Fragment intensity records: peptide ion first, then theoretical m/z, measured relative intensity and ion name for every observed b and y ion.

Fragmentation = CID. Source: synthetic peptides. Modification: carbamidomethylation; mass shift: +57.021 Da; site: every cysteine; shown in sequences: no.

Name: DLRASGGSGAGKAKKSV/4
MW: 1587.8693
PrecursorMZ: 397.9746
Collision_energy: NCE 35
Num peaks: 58
118.086 1 y1+
154.441 1 y4+++
167.110 1 y3++
178.120 1 y5+++
193.113 5 b3++
205.118 3 y2+
228.632 8 b4++
229.118 8 b2+
263.504 13 y8+++
266.676 3 y5++
272.148 15 b5++
282.512 11 y9+++
300.659 5 b6++
311.522 24 y10+++
329.169 5 b7++
330.529 18 y11+++
330.724 18 y6++
333.213 2 y3+
349.537 20 y12+++
353.184 1 b12+++
359.235 15 y7++
372.685 16 b8++
376.863 1 b13+++
378.547 16 y13+++
385.219 16 b3+
401.196 1 b9++
402.226 1 y14+++
419.562 1 b14+++
423.264 68 y9++
436.715 2 b10++
454.260 100 y15+++
456.257 14 b4+
461.308 1 y4+
462.260 5 b15+++
465.225 3 b11++
466.780 18 y10++
491.271 11 b16+++
491.955 69 y16+++
495.291 33 y11++
523.801 53 y12++
529.273 1 b12++
532.345 4 y5+
543.289 11 b5+
567.317 9 y13++
600.310 7 b6+
602.836 1 y14++
628.839 1 b14++
657.331 7 b7+
660.440 1 y6+
692.886 1 b15++
717.462 1 y7+
737.428 1 y16++
744.363 1 b8+
788.499 1 y8+
801.385 1 b9+
845.520 1 y9+
872.422 1 b10+
929.444 1 b11+

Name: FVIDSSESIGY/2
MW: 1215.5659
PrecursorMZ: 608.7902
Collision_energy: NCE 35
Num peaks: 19
182.081 11 y1+
239.103 9 y2+
247.144 4 b2+
352.187 3 y3+
360.228 4 b3+
439.219 10 y4+
475.255 7 b4+
562.287 8 b5+
568.261 12 y5+
649.319 100 b6+
655.293 6 y6+
742.325 3 y7+
778.362 6 b7+
857.352 8 y8+
865.394 3 b8+
970.436 2 y9+
978.478 13 b9+
1035.499 20 b10+
1069.505 10 y10+

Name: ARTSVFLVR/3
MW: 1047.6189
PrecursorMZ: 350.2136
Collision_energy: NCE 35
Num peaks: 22
137.597 1 y2++
165.100 1 b3++
175.119 5 y1+
194.139 9 y3++
208.616 1 b4++
228.146 1 b2+
258.150 21 b5++
267.674 100 y4++
274.187 24 y2+
329.193 1 b3+
331.685 53 b6++
387.271 64 y3+
388.227 59 b7++
411.248 2 y7++
416.225 9 b4+
437.761 4 b8++
489.298 1 y8++
515.294 67 b5+
534.340 55 y4+
633.408 1 y5+
662.362 10 b6+
775.446 1 b7+

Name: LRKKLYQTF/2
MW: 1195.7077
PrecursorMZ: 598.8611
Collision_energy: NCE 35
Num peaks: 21
267.134 8 y2+
270.192 4 b2+
320.237 1 b5++
395.193 3 y3+
398.287 9 b3+
400.221 1 y6++
401.769 4 b6++
464.269 1 y7++
465.798 56 b7++
516.322 100 b8++
526.382 16 b4+
542.319 4 y8++
558.256 6 y4+
639.466 14 b5+
671.340 1 y5+
799.435 3 y6+
802.530 24 b6+
927.530 7 y7+
930.588 15 b7+
1031.636 1 b8+
1083.631 1 y8+

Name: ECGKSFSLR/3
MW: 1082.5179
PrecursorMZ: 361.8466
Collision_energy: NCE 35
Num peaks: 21
144.605 1 y2++
175.119 4 y1+
188.121 10 y3++
238.102 1 b4++
261.655 5 y4++
281.618 1 b5++
288.203 15 y2+
290.081 2 b2+
305.171 18 y5++
347.102 4 b3+
355.152 4 b6++
369.219 14 y6++
375.235 100 y3+
397.730 60 y7++
398.668 44 b7++
475.197 1 b4+
477.745 2 y8++
522.303 5 y4+
562.229 1 b5+
609.336 3 y5+
709.297 1 b6+

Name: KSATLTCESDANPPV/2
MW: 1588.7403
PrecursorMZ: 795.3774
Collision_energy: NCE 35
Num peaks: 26
312.192 52 y3+
388.219 1 b4+
426.235 3 y4+
446.216 1 b8++
497.272 1 y5+
501.303 3 b5+
547.245 1 b10++
582.764 1 b11++
602.351 3 b6+
612.299 1 y6+
639.785 5 b12++
688.312 15 b13++
699.331 3 y7+
736.838 3 b14++
762.381 6 b7+
828.373 2 y8+
891.424 4 b8+
978.456 1 b9+
988.404 2 y9+
1089.452 3 y10+
1093.483 2 b10+
1164.520 6 b11+
1202.536 1 y11+
1278.563 100 b12+
1303.583 1 y12+
1374.621 1 y13+

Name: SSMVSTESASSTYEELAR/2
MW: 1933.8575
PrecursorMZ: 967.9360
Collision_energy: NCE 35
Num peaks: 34
306.112 3 b3+
359.240 6 y3+
405.180 10 b4+
488.283 13 y4+
492.212 7 b5+
528.254 1 y9++
593.260 8 b6+
607.288 1 y11++
617.325 19 y5+
671.810 1 y12++
722.303 13 b7+
722.334 13 y13++
765.850 5 y14++
780.389 25 y6+
809.335 8 b8+
880.904 37 y16++
881.436 48 y7+
924.420 4 y17++
968.468 1 y8+
1054.436 3 b11+
1055.500 89 y9+
1126.537 47 y10+
1155.483 4 b12+
1213.570 100 y11+
1318.547 3 b13+
1342.612 60 y12+
1443.660 50 y13+
1447.589 4 b14+
1530.692 59 y14+
1576.632 4 b15+
1629.760 6 y15+
1689.716 4 b16+
1760.753 5 b17+
1760.801 5 y16+